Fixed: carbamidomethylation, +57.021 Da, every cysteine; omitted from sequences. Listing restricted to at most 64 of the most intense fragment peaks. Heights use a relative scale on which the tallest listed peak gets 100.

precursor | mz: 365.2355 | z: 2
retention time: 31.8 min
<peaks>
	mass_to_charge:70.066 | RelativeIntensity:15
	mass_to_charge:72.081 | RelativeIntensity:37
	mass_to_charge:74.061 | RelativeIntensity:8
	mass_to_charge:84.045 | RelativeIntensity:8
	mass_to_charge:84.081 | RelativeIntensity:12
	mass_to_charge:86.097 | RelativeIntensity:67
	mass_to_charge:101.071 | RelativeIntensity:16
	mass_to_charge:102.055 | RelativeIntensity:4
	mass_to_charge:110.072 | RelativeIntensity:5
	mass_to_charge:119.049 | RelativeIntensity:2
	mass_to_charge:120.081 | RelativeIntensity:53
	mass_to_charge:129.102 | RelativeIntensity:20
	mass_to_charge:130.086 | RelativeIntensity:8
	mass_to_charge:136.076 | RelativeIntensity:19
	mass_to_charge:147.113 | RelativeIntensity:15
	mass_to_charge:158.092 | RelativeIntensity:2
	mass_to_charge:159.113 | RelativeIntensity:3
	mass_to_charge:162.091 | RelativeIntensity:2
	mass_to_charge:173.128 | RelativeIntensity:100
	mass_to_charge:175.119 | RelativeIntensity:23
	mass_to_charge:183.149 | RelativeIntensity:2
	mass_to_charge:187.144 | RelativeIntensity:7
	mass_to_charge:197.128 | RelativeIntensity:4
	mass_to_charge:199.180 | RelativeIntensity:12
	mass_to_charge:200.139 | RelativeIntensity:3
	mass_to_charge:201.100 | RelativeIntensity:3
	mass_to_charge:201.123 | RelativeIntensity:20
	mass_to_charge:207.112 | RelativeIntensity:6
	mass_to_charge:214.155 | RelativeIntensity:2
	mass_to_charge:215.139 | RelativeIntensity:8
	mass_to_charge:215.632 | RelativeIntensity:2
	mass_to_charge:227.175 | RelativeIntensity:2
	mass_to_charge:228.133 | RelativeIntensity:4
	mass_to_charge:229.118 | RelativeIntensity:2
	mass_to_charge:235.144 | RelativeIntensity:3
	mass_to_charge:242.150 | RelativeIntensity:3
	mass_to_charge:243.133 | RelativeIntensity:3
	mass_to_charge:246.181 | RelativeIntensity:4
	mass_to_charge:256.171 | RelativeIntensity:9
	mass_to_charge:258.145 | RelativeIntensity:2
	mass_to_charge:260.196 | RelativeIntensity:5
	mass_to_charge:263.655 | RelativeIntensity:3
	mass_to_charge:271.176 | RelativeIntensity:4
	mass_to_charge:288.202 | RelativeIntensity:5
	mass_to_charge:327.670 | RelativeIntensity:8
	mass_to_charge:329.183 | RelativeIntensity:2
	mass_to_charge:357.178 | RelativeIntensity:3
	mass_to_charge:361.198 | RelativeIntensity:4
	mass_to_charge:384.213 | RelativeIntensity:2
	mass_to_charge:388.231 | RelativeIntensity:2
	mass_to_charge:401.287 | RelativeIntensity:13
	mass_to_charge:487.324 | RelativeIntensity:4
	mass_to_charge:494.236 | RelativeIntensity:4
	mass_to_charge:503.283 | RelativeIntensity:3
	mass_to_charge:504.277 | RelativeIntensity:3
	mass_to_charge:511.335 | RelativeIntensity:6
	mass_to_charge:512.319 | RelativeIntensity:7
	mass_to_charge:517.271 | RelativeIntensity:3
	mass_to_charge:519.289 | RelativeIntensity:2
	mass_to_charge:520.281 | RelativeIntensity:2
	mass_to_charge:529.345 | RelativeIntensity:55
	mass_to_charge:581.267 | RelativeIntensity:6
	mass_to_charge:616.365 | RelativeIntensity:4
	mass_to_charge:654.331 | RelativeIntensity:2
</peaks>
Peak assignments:
a2	173.128
imm(L/I)	86.097
y5	529.345
y1	175.119
b2	201.123
y3	401.287
int LL-CO	199.180
y5-NH3	512.319
y2	288.202
y2-NH3	271.176
int LGA	242.150
b3	258.145
y1-NH3	158.092
b4	329.183
int LL	227.175
Possible peptides:
#1 SLGALLR, probability 95%
Formula: C32H60N10O9
Calculated mass: 728.4545 Da
Share of listed intensity explained: 47%
Bond coverage: 5 of 6
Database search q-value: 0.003
Protein: dual-specificity kinase (A0A7M7HDM7)
Organism: Nasonia vitripennis
Observed mass: 728.456 Da

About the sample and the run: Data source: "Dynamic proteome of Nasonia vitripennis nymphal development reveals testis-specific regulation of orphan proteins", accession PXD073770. Sample organism: Nasonia vitripennis. Enzyme: trypsin. Measured on Q Exactive HF.